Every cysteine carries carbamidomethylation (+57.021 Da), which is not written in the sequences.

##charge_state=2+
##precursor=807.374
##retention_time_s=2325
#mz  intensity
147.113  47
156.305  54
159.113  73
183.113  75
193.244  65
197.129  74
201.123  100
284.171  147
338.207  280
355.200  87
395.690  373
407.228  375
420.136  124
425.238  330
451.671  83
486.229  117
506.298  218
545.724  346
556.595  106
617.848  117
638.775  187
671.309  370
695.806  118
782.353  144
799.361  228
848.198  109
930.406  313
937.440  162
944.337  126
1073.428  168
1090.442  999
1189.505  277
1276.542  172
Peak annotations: y(1) +K = 147.113, y(2) +H = 284.171, y(4) +SD = 486.229, y(6) +GQ = 671.309, y(7) +Q = 799.361, y(8) +M = 930.406, y(9) +C = 1090.442, y(9)^2 = 545.724, y(10) +V = 1189.505, y(11) +S = 1276.542, y(11)^2 = 638.775, b(3) +[-17.0265]-QLL = 338.207, b(4) +S = 425.238, b(4)-H2O = 407.228, b(5)-H2O = 506.298, a(2) = 197.129, internal-LS-H2O = 183.113, internal-LS = 201.123, internal-CMQ = 420.136
Candidate sequences:
* [-17.0265]-QLLSVCMQGQSDHK: 99%
Mods: cyclisation to pyroglutamate on the N-terminus
Chemical formula: C66H108N20O23S2
Intensity explained: 73%
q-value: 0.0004
Precursor neutral mass: 1612.733 Da
Residues the ladder does not order: Q1-L3, G9-Q10, S11-D12

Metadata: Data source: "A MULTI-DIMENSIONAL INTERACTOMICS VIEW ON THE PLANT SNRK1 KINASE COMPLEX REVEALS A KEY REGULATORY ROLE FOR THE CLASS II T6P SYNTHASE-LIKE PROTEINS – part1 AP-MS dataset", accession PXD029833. The sample was taken from Arabidopsis thaliana. Protease used: trypsin.